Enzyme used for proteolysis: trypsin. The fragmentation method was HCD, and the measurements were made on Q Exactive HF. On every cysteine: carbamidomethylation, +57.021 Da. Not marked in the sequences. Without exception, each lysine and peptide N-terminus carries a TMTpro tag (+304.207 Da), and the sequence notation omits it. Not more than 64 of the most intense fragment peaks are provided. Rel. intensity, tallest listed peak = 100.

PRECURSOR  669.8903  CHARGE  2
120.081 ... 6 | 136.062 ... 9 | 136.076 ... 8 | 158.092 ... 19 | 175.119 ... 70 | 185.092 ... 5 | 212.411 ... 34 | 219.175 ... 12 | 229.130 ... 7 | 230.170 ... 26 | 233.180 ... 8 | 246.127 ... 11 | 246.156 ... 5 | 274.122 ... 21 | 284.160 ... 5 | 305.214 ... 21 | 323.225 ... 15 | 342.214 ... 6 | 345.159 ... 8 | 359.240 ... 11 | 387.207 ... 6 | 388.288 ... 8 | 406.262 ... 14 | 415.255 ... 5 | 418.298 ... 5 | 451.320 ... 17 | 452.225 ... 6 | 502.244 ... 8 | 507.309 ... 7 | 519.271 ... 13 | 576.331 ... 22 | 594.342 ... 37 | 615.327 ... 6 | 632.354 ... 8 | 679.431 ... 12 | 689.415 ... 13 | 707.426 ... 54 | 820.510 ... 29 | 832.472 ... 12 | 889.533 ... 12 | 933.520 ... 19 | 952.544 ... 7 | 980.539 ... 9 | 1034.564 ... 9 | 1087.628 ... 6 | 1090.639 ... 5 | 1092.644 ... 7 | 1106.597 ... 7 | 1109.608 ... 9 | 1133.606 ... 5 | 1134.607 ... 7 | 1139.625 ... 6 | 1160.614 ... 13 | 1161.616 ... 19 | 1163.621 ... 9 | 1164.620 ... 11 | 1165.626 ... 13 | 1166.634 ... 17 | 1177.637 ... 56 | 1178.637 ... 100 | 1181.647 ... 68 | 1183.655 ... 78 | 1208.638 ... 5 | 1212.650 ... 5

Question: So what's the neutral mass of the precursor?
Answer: The m/z less the proton mass (1.00728), all multiplied by 2, is 1337.766 Da.

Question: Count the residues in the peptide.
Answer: It contains 9 residues.

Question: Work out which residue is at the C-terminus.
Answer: The residue is arginine (R).

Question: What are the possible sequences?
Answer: TTSILCLAR
Confidence: 99%
Also possible: none

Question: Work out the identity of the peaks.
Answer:
175.119	y1
246.156	y2
359.240	y3
519.271	y4
632.354	y5
832.472	y7
933.520	y8
406.262	b1
507.309	b2
594.342	b3
707.426	b4
820.510	b5
980.539	b6
158.092	y1-NH3
229.130	y2-NH3
342.214	y3-NH3
502.244	y4-NH3
615.327	y5-NH3
576.331	b3-H2O
689.415	b4-H2O
679.431	a4
952.544	a6
345.159	internal CLA
387.207	internal ILC
415.255	internal TSIL
305.214	intact tag